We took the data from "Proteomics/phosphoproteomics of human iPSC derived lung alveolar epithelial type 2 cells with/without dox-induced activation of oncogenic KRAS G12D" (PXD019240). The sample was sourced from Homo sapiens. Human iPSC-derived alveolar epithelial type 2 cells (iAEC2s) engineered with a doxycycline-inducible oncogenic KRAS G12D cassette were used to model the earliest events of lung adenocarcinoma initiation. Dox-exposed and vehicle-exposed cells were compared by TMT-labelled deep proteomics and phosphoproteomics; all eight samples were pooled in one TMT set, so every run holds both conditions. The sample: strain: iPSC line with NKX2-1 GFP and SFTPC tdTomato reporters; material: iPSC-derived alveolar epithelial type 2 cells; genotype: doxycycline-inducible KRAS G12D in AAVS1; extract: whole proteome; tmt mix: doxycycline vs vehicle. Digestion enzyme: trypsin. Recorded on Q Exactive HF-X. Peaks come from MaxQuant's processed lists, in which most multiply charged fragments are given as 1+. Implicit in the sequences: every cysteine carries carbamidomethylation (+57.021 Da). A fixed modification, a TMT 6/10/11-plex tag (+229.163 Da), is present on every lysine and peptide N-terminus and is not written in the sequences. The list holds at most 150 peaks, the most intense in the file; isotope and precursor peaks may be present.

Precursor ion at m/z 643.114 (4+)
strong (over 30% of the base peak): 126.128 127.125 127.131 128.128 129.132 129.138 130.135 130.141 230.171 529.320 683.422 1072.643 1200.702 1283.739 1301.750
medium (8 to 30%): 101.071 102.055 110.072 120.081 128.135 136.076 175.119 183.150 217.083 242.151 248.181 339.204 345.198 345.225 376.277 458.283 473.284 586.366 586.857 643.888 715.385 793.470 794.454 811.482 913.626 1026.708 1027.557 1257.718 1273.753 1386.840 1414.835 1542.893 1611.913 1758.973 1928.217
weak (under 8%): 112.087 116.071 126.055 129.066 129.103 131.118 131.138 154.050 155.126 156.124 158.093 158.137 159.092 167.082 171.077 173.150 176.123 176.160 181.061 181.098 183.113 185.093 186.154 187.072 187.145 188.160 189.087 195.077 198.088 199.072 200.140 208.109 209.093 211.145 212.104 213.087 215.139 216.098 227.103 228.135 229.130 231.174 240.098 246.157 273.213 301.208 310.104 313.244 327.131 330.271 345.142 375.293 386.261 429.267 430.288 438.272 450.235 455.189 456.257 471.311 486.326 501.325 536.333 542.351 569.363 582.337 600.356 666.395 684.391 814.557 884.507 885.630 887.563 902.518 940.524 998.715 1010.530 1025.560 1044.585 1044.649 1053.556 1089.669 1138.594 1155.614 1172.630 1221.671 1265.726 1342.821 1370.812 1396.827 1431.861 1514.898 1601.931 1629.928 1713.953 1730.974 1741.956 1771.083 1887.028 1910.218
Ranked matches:
1. DLAADKQTLQSEQPLQVAR | very high, 99%
Modified residues: only the fixed ones
Molecular formula: C105[13C]8H191N29[15N]2O36
Calculated monoisotopic mass: 2568.4277 Da
Cleavages seen: 18 of 18
Protein: 26S proteasome regulatory subunit 7 (PSMC2, P35998)
Location: 79-97
Species: Homo sapiens
Precursor neutral mass: 2568.427 Da
Specificity: one end was not made by the enzyme
Order not shown by the fragments: none
Fragment assignments:
imm(Q): 101.071
imm(E): 102.055
imm(R-NH3): 112.087
tag reporter: 126.128
tag reporter: 127.125
tag reporter: 127.131
tag reporter: 128.128
tag reporter: 128.135
tag reporter: 129.132
tag reporter: 129.138
tag reporter: 130.135
tag reporter: 130.141
tag reporter: 131.138
y1-NH3+: 158.093
y1+: 175.119
y1+ isotope: 176.123
internal PL-CO: 183.150
internal AD: 187.072
internal TL-CO: 187.145
internal SE-CO: 189.087
internal QS-H2O: 198.088
internal SE-H2O: 199.072
internal QV-CO: 200.140
internal PL: 211.145
internal TL: 215.139
internal QS: 216.098
internal SE: 217.083
internal QV: 228.135
y2-NH3+: 229.130
tag ion: 230.171
tag ion isotope: 231.174
internal LQ: 242.151
y2+: 246.157
internal QSE-H2O: 327.131
internal QPL: 339.204
internal QSE: 345.142
b1+: 345.198
y3+: 345.225
a2+: 430.288
internal PLQV: 438.272
y4-NH3+: 456.257
b2+: 458.283
y4+: 473.284
internal KQ: 486.326
a3+: 501.325
b3+: 529.320
y5+: 586.366
b4+: 600.356
y6-NH3+: 666.395
y6+: 683.422
b5+: 715.385
y7-NH3+: 794.454
y7+: 811.482
y8+: 940.524
y9-NH3+: 1010.530
y9+: 1027.557
a6+: 1044.649
b6+: 1072.643
y10-NH3+: 1138.594
y10+: 1155.614
b7+: 1200.702
a8+: 1273.753
b8-H2O+: 1283.739
b8+: 1301.750
a9+: 1386.840
b9-H2O+: 1396.827
b9+: 1414.835
a10+: 1514.898
b10+: 1542.893
a11+: 1601.931
b11-H2O+: 1611.913
b11+: 1629.928
a12+: 1730.974
b12-NH3+: 1741.956
b12+: 1758.973
b13+: 1887.028